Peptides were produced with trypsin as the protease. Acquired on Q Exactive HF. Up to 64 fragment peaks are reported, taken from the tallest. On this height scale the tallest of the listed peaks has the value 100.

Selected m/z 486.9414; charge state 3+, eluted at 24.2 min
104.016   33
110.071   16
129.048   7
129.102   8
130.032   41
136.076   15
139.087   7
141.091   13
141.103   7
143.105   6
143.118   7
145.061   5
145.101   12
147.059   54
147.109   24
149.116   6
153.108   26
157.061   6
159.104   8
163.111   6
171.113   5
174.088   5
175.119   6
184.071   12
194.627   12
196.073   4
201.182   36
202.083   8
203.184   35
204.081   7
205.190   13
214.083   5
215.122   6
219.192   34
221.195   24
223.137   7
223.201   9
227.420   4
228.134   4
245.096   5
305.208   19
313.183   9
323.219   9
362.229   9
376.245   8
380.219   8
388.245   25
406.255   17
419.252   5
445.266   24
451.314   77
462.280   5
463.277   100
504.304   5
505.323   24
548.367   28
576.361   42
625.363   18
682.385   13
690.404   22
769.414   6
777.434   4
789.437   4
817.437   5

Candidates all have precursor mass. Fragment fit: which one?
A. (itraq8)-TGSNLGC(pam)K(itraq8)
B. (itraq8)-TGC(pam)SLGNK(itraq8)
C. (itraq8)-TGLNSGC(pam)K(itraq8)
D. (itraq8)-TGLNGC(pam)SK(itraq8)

Candidate C.

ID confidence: probable, 90%
Peak annotations: y1 at 451.31, y2 at 625.36, y2++ at 313.18, y3 at 682.39, y4 at 769.41, b1 at 406.26, b2 at 463.28, b3 at 576.36, b4 at 690.40, b5 at 777.43, b2-H2O at 445.27, b6-NH3 at 817.44, a3 at 548.37, intact tag at 305.21